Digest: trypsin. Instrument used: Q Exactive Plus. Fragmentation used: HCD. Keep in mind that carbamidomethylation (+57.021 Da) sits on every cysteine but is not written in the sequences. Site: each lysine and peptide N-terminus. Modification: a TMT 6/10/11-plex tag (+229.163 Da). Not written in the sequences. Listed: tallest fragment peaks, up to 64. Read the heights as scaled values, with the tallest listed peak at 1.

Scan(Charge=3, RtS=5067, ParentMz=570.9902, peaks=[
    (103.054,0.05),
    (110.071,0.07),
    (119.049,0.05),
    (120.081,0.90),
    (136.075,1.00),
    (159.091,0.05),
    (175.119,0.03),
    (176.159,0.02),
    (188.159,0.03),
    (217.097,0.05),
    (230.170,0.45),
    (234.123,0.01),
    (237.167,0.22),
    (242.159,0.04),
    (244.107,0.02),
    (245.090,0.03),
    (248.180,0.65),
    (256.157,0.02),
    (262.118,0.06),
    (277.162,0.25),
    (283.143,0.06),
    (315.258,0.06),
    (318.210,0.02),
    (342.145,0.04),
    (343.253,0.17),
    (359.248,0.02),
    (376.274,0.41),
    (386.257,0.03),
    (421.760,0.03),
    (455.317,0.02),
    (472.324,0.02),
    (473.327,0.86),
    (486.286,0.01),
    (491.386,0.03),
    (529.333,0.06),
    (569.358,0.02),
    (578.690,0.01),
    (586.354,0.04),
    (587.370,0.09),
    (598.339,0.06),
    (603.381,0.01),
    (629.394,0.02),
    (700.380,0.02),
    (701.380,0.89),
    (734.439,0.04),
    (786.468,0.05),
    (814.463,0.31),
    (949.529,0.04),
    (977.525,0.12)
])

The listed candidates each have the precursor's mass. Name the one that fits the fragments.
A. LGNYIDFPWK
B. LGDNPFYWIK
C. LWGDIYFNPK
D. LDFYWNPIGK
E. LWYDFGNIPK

Which one? C, LWGDIYFNPK.

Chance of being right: 99%
Peak identities: {"immonium F": 120.081, "immonium Y": 136.075, "immonium W": 159.091, "whole tag": 230.170, "int. FN-CO": 234.123, "y2^2": 237.167, "int. WG": 244.107, "int. FN": 262.118, "a1": 315.258, "b1": 343.253, "y1-NH3": 359.248, "y1": 376.274, "y2-H2O": 455.317, "y2": 473.327, "b2": 529.333, "y3-H2O": 569.358, "b3": 586.354, "y3": 587.370, "b4": 701.380, "y4": 734.439, "a5": 786.468, "b5": 814.463, "a6": 949.529, "b6": 977.525}